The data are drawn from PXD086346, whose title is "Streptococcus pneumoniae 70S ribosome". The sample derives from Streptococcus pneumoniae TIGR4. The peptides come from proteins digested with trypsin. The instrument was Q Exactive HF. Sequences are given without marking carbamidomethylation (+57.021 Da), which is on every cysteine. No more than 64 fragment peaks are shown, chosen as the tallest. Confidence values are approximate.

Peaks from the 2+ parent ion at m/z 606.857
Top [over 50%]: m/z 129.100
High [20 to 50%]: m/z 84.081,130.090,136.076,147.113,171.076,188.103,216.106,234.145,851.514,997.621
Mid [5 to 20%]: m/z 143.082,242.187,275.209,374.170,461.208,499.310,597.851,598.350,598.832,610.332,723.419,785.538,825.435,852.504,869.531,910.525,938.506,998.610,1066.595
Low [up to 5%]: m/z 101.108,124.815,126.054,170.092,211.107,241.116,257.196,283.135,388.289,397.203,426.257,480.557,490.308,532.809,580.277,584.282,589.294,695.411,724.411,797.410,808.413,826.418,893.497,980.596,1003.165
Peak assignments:
y1	147.113
y2	275.209
y3	388.289
y6	785.538
y8	997.621
y8++	499.310
b5	584.282
b7	825.435
b8	938.506
b9	1066.595
y2-H2O	257.196
y8-NH3	980.596
y8-H2O++	490.308
a2	188.103
prec-H2O++	597.851
prec-NH3++	598.350
int PDRLQ	610.332
int PDRLQL	723.419
immonium K-NH3	84.081
immonium K	101.108
Candidate: NTPDRLQLKK (99%)
Mods: none | Chemical formula: C52H93N17O16 | Backbone bonds with an ion: 6 of 9 | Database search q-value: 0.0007 | Protein match: Large ribosomal subunit protein bL33C (rpmG3, P61360) | Organism: Streptococcus pneumoniae | Neutral mass: 1211.699 Da | Residues whose order the peaks leave open: N1-T2, P3-D4, L6-Q7